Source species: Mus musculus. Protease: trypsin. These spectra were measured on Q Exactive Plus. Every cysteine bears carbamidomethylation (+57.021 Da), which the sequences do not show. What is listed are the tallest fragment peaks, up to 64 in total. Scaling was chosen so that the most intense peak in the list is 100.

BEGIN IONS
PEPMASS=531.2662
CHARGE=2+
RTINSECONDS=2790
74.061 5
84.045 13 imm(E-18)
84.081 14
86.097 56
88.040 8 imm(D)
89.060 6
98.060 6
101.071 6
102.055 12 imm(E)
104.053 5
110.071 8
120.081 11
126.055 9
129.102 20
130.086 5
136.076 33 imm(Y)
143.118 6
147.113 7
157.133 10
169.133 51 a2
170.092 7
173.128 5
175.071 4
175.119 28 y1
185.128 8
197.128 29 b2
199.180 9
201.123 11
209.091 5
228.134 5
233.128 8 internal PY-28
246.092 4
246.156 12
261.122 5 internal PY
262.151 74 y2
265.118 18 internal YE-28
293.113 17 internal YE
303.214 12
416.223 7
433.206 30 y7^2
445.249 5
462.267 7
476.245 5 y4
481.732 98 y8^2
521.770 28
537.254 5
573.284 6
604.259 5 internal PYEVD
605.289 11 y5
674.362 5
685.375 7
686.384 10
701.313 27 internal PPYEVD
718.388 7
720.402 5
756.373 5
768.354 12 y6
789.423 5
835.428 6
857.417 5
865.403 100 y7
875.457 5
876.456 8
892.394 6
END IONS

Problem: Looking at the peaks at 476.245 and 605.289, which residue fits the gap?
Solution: A difference of 129.044 is observed; it matches glutamate (E), residue mass 129.043.

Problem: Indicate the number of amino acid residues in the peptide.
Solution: It has 9 residues.

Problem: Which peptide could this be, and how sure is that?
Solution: VPPYEVDSR
Est. probability: 0.99

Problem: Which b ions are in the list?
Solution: b2.

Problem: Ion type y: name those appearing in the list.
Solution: y1, y2, y4, y5, y6, y7 and y8.

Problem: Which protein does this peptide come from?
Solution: Basal cell adhesion molecule (Bcam, Q9R069), residues 92 to 100.

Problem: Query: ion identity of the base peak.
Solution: The peak at m/z 865.403 belongs to y7, i.e. the last 7 residues (PYEVDSR), charge 1+.